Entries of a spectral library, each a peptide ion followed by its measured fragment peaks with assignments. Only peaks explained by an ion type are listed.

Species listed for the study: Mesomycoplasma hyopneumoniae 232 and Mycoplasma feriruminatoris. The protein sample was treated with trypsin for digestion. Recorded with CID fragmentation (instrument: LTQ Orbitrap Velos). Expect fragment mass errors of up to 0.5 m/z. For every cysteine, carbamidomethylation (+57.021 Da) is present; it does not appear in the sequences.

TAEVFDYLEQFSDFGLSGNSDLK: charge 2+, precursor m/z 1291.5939
720.5 38 y7+
890.5 14 y9+
911.6 14 a8+
1037.7 26 y10+
1152.7 33 y11+
1239.8 86 y12+
1240.7 27 y12+ M+1
1343.9 15 b11+
1369.8 18 y13-NH3+
1386.8 84 y13+
1514.8 17 y14+
1515.7 16 y14+ M+1
1545.9 29 b13+
1643.9 100 y15+
1674.9 20 b14-H2O+
1692.8 39 b14+
1749.9 24 b15+
1863.0 35 b16+
1902.9 16 y17-NH3+
1950.1 36 b17+
P(correct): 90%

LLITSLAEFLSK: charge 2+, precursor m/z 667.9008
227.2 21 b2+
340.4 12 b3+
441.5 10 b4+
494.4 24 y4+
510.5 21 b5-H2O+
528.4 14 b5+
605.5 19 y5-H2O+
623.4 57 y5+
624.4 19 y5+ M+1
694.5 100 y6+
695.6 38 y6+ M+1
807.6 41 y7+
808.6 20 y7+ M+1
823.6 15 b8-H2O+
841.7 10 b8+
894.6 77 y8+
895.6 23 y8+ M+1
977.8 8 y9-H2O+
988.7 10 b9+
995.7 92 y9+
996.7 30 y9+ M+1
1101.8 17 b10+
1102.7 11 b10+ M+1
1108.7 68 y10+
1109.8 36 y10+ M+1
P(correct): 99%

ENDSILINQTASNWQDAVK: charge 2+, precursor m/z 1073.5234
428.2 6 b4-H2O+
541.3 13 b5-H2O+
654.4 15 b6-H2O+
746.5 11 y6+
767.4 11 b7-H2O+
785.5 10 b7+
860.5 11 y7+
861.6 5 y7+ M+1
947.6 30 y8+
948.5 10 y8+ M+1
1010.6 6 b9-NH3+
1018.6 25 y9+
1019.6 11 y9+ M+1
1027.5 6 b9+
1119.5 40 y10+
1120.6 15 y10+ M+1
1230.6 11 y11-NH3+
1231.6 5 y11-NH3+ M+1
1247.6 14 y11+
1344.8 17 y12-NH3+
1345.8 8 y12-NH3+ M+1
1361.7 100 y12+
1362.7 80 y12+ M+1
1474.8 26 y13+
1475.8 24 y13+ M+1
1569.9 6 y14-H2O+
1570.9 7 y14-NH3+
1588.0 22 y14+
1588.9 25 y14+ M+1
P(correct): 99%

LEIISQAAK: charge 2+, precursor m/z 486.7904
215.1 22 a2+
243.1 49 b2+
356.2 23 b3+
357.2 3 b3+ M+1
365.8 7 y7++
417.3 3 y4+
418.3 1 y4+ M+1
441.3 11 a4+
504.3 36 y5+
505.3 6 y5+ M+1
617.3 51 y6+
618.3 12 y6+ M+1
730.4 100 y7+
731.4 30 y7+ M+1
826.5 2 b8+
841.5 2 y8-H2O+
859.5 5 y8+
860.6 2 y8+ M+1
P(correct): 99%

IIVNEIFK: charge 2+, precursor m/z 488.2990
199.1 19 a2+
227.1 16 b2+
294.2 2 y2+
536.4 2 y4+
650.3 10 y5+
651.4 3 y5+ M+1
749.4 100 y6+
750.4 28 y6+ M+1
862.5 5 y7+
863.5 1 y7+ M+1
P(correct): 99%